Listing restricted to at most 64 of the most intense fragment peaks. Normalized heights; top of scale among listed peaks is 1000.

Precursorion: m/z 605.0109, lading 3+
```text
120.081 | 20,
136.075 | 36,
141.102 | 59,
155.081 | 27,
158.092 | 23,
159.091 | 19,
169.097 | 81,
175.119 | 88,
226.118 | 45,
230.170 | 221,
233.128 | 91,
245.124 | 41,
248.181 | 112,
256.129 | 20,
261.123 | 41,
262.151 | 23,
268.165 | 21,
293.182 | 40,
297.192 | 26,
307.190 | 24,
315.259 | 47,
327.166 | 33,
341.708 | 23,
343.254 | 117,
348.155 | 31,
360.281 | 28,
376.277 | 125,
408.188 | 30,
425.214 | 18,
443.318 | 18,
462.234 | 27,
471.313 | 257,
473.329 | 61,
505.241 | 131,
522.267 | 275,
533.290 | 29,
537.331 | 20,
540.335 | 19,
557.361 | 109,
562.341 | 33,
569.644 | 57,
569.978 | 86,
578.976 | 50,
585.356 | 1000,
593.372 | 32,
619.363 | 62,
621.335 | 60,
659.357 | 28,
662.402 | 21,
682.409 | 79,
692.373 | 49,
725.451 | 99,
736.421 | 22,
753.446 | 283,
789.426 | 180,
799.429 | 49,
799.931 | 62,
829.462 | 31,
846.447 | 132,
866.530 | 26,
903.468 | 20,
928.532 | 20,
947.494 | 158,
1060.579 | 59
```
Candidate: [TMT6plex]-LQNPAITGPAVPYSR [very high]
Mods: a TMT 6/10/11-plex tag on the N-terminus
Chemical formula: C79[13C]4H134N21[15N]O23
Calculated mass: 1812.0097 Da
Intensity explained: 78%
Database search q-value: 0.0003
Protein match: HECT-type E3 ubiquitin transferase (Nedd4l, A0A0G2JUY1)
Location: 827-841
Peak annotations:
175.119	y_1
262.151	y_2
425.214	y_3
522.267	y_4
621.335	y_5
692.373	y_6
789.426	y_7
846.447	y_8
947.494	y_9
1060.579	y_10
343.254	b_1
471.313	b_2
585.356	b_3
682.409	b_4
753.446	b_5
866.530	b_6
158.092	y_1-NH3
245.124	y_2-NH3
408.188	y_3-NH3
505.241	y_4-NH3
736.421	b_5-NH3
315.259	a_1
443.318	a_2
557.361	a_3
725.451	a_5
141.102	int PA-CO
155.081	int GP
169.097	int PA
226.118	int GPA
233.128	int PY-CO
256.129	int TGP
261.123	int PY
268.165	int PAV
327.166	int TGPA
348.155	int PYS
136.075	imm. Y
230.170	cleaved tag

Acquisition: This sample is of Rattus norvegicus origin. Digestion protease: trypsin. How were the spectra acquired? On Orbitrap Fusion, using HCD.